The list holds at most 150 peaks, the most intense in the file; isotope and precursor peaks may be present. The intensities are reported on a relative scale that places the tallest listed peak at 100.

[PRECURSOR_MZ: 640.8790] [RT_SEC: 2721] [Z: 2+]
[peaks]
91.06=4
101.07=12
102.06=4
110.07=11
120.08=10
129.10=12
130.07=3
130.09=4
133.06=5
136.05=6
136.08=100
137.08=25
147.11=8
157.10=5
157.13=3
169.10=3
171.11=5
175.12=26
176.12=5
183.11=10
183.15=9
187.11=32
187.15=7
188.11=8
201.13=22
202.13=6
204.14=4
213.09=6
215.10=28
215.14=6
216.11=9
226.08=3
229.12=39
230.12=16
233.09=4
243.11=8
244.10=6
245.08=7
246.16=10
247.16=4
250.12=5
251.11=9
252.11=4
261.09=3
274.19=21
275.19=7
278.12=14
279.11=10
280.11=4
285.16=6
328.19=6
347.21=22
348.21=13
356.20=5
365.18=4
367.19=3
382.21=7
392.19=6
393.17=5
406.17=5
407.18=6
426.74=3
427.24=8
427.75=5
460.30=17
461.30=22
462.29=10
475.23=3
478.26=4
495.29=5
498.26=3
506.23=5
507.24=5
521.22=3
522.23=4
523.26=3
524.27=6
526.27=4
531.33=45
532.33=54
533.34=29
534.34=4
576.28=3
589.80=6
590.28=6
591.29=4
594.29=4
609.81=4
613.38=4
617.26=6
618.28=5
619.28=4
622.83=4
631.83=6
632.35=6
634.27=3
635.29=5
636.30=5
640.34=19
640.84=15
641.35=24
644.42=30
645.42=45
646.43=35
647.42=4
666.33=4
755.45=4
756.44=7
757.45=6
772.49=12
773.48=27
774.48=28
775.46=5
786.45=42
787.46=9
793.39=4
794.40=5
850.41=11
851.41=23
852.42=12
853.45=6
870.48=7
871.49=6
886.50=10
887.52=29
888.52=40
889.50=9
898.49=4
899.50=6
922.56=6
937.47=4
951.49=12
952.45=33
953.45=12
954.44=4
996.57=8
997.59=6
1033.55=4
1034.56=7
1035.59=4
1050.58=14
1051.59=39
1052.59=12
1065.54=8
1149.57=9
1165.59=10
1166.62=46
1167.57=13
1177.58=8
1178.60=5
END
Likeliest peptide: IGNPIPTVVSGAR
P(correct): 60%
Close rivals: none in contention
Precursor neutral mass: 1279.743 Da
Peak labels: y8 (786.45); y1 (175.12); y2 (246.16); y8 iso1 (787.46); b4 (382.21); b3 (285.16); y1 iso1 (176.12); b2 (171.11); b11 (1035.59); b4-NH3 (365.18)

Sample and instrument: The sample comes from Homo sapiens. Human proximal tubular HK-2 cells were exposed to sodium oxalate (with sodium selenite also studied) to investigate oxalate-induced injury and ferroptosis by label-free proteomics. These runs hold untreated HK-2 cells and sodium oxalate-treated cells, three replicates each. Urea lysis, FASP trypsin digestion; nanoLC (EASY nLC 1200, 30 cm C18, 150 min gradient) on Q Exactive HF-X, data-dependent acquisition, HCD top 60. Conditions of this sample: strain: HK-2; material: cells. Peptides were produced with trypsin as the protease. Tandem mass spectra were obtained by HCD.